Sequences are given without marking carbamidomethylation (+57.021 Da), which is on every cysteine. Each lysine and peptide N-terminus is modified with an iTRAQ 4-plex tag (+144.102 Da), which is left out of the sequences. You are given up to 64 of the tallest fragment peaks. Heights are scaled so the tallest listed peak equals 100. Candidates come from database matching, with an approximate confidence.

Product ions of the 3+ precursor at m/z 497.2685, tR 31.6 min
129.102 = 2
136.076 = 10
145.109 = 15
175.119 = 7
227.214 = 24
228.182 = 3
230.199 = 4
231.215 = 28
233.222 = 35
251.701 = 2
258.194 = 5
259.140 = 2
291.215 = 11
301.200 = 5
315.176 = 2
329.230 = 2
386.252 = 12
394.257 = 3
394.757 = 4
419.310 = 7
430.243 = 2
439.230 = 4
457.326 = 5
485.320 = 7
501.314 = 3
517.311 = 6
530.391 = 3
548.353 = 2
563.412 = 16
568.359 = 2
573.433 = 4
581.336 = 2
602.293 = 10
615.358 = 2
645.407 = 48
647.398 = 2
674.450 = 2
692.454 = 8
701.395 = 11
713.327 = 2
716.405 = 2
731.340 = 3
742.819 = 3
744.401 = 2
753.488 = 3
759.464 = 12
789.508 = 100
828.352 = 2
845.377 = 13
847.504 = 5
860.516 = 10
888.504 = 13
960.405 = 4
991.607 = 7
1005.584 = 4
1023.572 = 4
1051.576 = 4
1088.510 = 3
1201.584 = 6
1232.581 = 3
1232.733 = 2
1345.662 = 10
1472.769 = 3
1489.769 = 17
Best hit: LKDNEYYTR, near certain, 99%
Modifications: only the fixed ones; Molecular formula: C61[13C]6H104N16[15N]2O20; Calculated mass: 1488.7816 Da; Matched intensity: 21%; Bond coverage: 7 of 8; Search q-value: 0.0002; Order not shown by the fragments: Y7-T8
Labelled peaks: {"intact tag": 145.11, "b5": 888.50, "y6": 845.38, "b4": 759.46, "imm(Y)": 136.08, "y4": 602.29, "y1": 175.12, "b1": 258.19, "y7": 960.41, "a1": 230.20, "y3": 439.23, "b6": 1051.58, "a6": 1023.57, "y5": 731.34, "b2": 530.39, "y2-NH3": 259.14, "y5-H2O": 713.33, "y6-NH3": 828.35}
Further peaks fit a co-eluting peptide: LAGVTDPEKK/3 at m/z 497.30, with y1 291.22, b2 329.23, b3 386.25, b4 485.32, y2 563.41, y3 692.45, b6 701.40, y4 789.51, y6 1005.58

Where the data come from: Organism of origin: Neisseria gonorrhoeae. Experimental condition: material: cells; medium: GC agar; time: 20 h growth; extract: whole-cell lysate, tryptic peptides; itraq channels: reference strain ATCC 49226 (114) and three cephalosporin-resistant clinical isolates (115, 116, 117). Protease for the digest: trypsin. Acquisition was done on Q Exactive.